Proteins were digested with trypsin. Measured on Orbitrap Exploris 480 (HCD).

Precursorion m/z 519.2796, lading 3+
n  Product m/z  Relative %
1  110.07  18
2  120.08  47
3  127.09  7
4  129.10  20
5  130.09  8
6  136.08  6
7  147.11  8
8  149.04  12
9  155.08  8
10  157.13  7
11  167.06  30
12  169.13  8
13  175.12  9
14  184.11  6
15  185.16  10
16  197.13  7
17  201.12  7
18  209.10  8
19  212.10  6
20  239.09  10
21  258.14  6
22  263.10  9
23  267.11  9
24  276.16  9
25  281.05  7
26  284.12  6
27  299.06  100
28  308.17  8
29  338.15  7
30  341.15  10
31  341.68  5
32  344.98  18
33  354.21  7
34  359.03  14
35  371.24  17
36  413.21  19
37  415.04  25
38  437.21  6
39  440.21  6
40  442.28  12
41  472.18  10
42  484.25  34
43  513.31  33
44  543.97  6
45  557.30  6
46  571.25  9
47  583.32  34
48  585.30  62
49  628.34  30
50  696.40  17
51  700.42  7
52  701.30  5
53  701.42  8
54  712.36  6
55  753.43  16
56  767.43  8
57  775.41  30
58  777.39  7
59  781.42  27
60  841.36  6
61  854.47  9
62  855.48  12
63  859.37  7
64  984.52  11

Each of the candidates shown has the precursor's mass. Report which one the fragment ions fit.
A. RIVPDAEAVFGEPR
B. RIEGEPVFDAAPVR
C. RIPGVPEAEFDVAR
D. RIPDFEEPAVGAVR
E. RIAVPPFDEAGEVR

Option B: RIEGEPVFDAAPVR. Matches (b and y ions) = 3 for A, 9 for B, 1 for C, 1 for D and 1 for E.

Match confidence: 0.99
Peak annotations:
immonium F: 120.08
b2-NH3(2+): 127.09
y1: 175.12
internal-GEP: 284.12
b6(2+): 341.68
y3-NH3: 354.21
y3: 371.24
y4: 442.28
y5: 513.31
a5: 557.30
b5: 585.30
y6: 628.34
a7: 753.43
y7: 775.41
b7: 781.42